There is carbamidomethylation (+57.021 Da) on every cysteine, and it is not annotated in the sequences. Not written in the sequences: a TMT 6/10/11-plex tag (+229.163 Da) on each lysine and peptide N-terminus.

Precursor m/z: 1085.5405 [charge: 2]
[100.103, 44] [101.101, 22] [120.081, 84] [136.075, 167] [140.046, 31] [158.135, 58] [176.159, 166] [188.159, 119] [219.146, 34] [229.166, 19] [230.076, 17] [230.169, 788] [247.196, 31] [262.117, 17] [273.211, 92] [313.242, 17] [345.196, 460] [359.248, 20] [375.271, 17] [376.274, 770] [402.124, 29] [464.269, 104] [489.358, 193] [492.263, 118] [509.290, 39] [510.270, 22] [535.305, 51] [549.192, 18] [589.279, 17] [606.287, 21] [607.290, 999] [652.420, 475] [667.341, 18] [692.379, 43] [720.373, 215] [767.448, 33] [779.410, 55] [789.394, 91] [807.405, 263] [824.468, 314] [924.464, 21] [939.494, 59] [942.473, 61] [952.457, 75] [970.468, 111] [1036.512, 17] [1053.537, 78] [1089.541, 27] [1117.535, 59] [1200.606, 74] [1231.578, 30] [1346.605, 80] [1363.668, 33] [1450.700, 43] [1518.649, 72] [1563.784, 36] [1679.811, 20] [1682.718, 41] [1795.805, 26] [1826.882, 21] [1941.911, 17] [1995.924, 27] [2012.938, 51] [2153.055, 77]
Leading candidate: DFDLSYFNDGDYIK (confidence 99%)
Chemical formula: C95[13C]8H146N18[15N]2O31 | Calculated mass: 2169.0672 Da | Precursor error: -0.3 ppm | Bonds covered: 13 of 13 | Taxon: Nematostella vectensis | Precursor neutral mass: 2169.066 Da
Fragment annotation: 120.081 (immonium F); 136.075 (immonium Y); 230.076 (internal ND); 230.169 (cleaved tag); 262.117 (internal FN); 345.196 (b1); 359.248 (y1-NH3); 376.274 (y1); 402.124 (internal NDGD); 464.269 (a2); 489.358 (y2); 492.263 (b2); 589.279 (b3-H2O); 607.290 (b3); 652.420 (y3); 692.379 (a4); 720.373 (b4); 767.448 (y4); 779.410 (a5); 789.394 (b5-H2O); 807.405 (b5); 824.468 (y5); 939.494 (y6); 942.473 (a6); 952.457 (b6-H2O); 970.468 (b6); 1036.512 (y7-NH3); 1053.537 (y7); 1089.541 (a7); 1117.535 (b7); 1200.606 (y8); 1231.578 (b8); 1346.605 (b9); 1363.668 (y9); 1450.700 (y10); 1518.649 (b11); 1563.784 (y11)

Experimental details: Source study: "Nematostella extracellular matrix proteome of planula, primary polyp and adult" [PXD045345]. The sample material stems from Nematostella vectensis. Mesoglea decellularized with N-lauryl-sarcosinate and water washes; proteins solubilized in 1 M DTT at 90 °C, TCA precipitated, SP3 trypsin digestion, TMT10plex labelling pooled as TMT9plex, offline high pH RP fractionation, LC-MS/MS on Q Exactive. Conditions of this sample: material: decellularized mesoglea (extracellular matrix). The proteins underwent trypsin digestion. The data come from Q Exactive.